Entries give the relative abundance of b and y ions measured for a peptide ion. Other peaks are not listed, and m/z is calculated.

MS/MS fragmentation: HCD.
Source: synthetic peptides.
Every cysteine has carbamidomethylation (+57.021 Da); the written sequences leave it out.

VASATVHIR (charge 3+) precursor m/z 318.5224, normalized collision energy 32
171.113 10 b2
175.119 53 y1
213.135 32 y3++
262.669 9 y4++
288.203 33 y2
313.193 15 y5++
348.711 6 y6++
390.224 5 b8++
392.227 4 y7++
425.262 100 y3
524.330 57 y4
625.378 74 y5
696.415 35 y6
783.447 13 y7

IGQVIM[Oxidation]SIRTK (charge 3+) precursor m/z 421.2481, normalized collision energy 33
147.113 12 y1
171.113 19 b2
248.160 9 y2
299.171 22 b3
302.692 3 y5++
376.210 16 y6++
398.240 10 b4
404.262 26 y3
432.752 32 y7++
482.286 15 y8++
517.346 15 y4
574.826 20 y10++
604.378 97 y5
751.413 100 y6
864.497 71 y7
963.566 34 y8

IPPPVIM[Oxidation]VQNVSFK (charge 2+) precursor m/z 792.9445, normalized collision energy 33
147.113 10 y1
211.144 41 b2
294.181 17 y2
308.197 5 b3
381.213 15 y3
480.282 3 y4
504.318 6 b5
541.289 3 y9++
594.325 5 y5
639.350 23 y11++
687.876 100 y12++
722.383 6 y6
736.403 100 y13++
821.452 6 y7
863.506 1 b8
968.487 6 y8
1081.571 10 y9
1105.607 1 b10
1180.639 3 y10
1277.692 18 y11
1374.745 47 y12

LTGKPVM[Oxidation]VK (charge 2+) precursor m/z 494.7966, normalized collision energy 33
147.113 44 y1
215.139 22 b2
246.181 6 y2
359.220 9 y6++
387.731 9 y7++
393.217 9 y3
438.255 38 y8++
589.338 100 y5
743.412 6 b7
774.454 38 y7
875.502 15 y8

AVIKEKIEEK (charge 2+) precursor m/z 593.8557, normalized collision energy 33
147.113 25 y1
171.113 54 b2
276.155 33 y2
284.197 10 b3
405.198 12 y3
412.292 3 b4
452.261 34 y7++
456.282 2 b8++
508.803 77 y8++
518.282 19 y4
520.803 5 b9++
541.334 15 b5
558.337 18 y9++
646.377 26 y5
669.429 8 b6
775.420 82 y6
782.513 11 b7
903.515 100 y7
911.556 19 b8
1016.599 63 y8
1040.599 12 b9
1115.667 2 y9

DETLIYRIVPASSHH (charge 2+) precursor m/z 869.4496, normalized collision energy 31
156.077 100 y1
245.077 5 b2
293.136 11 y2
346.124 10 b3
380.168 6 y3
446.232 2 b7++
459.209 6 b4
467.200 6 y4
538.237 2 y5
572.293 3 b5
635.290 36 y6
640.349 2 y11++
734.358 3 y7
735.356 1 b6
747.415 5 y13++
791.915 9 b14++
811.936 9 y14++
847.442 3 y8
891.457 6 b7
1004.541 6 b8
1103.609 43 b9
1166.607 3 y10
1271.699 6 b11
1279.691 2 y11
1358.731 9 b12
1445.763 26 b13
1582.822 25 b14

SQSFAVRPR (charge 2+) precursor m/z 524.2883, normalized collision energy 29
175.119 33 y1
216.098 100 b2
272.172 50 y2
303.130 30 b3
373.227 16 y6++
416.743 37 y7++
428.273 10 y3
450.198 5 b4
480.772 20 y8++
527.341 17 y4
598.378 27 y5
745.447 22 y6
776.405 29 b7
832.479 87 y7
873.458 19 b8

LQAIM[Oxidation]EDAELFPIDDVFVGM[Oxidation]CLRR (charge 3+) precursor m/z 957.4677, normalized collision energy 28
175.119 7 y1
242.150 68 b2
313.187 100 b3
426.271 13 b4
454.234 6 y7++
573.307 9 b5
577.302 8 y9++
634.816 16 y10++
692.329 6 y11++
797.397 51 y13++
870.932 33 y14++
888.413 6 b8
927.474 31 y15++
991.995 25 y16++
1027.514 59 y17++
1085.027 45 y18++
1149.548 36 y19++
1153.597 9 y9
1223.066 59 y20++
1279.608 25 y21++
1315.127 43 y22++

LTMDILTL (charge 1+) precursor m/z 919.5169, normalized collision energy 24
215.139 4 b2
233.150 4 y2
346.234 3 y3
459.318 3 y4
461.206 49 b4
574.291 100 b5
687.375 79 b6
705.385 5 y6
788.422 53 b7
806.433 1 y7

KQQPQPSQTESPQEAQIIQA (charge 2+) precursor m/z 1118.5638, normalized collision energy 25
218.114 11 y2
257.161 2 b2
331.198 13 y3
385.219 15 b3
444.282 6 y4
572.340 7 y5
610.331 28 b5
643.377 4 y6
732.857 1 b13++
772.420 1 y7
794.416 3 b7
797.379 8 b14++
832.897 18 b15++
896.927 70 b16++
922.474 12 b8
953.469 100 b17++
997.531 14 y9
1010.011 58 b18++
1023.522 4 b9
1074.040 27 b19++
1084.563 5 y10
1152.564 12 b10
1239.596 15 b11
1314.654 1 y12
1464.708 1 b13